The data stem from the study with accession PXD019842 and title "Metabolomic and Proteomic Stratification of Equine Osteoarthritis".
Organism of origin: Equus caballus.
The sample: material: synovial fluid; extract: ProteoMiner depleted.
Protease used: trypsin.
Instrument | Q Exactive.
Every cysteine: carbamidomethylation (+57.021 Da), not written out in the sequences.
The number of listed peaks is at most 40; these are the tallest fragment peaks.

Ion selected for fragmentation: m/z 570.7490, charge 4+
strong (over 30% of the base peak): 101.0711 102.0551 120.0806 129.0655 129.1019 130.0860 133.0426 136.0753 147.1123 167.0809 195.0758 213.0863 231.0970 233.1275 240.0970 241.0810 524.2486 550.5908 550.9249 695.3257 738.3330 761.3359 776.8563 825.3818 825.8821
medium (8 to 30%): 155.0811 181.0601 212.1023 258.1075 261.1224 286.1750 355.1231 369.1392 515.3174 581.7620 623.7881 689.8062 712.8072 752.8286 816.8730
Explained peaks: 241.0810 = b2-H2O, 129.1019 = y1-H2O, 550.9249 = y14^3+ isotope, 101.0711 = imm(Q), 102.0551 = a1, 550.5908 = y14^3+, 147.1123 = y1, 825.8821 = y14^2+ isotope, 130.0860 = y1-NH3, 776.8563 = y13^2+, 825.3818 = y14^2+, 231.0970 = a2, 136.0753 = imm(Y), 133.0426 = imm(C(cam)), 695.3257 = y12^2+, 524.2486 = y9^2+, 369.1392 = b3-H2O, 212.1023 = int GGP, 581.7620 = y10^2+, 816.8730 = y14-NH3^2+
Putative peptide: EEQEDPYLNDRCRGGGPCK
ID confidence: fairly high
Next best: n/a
PTMs: only the fixed ones | Theoretical neutral mass: 2278.9695 Da | Precursor error: -1.2 ppm | Share of listed intensity explained: 61% | Bond coverage: 6 of 18 | Protein's organism: Equus caballus | Neutral mass: 2278.967 Da | Order not fixed by the main ion series: E1-D5, L8-N9, R11-C18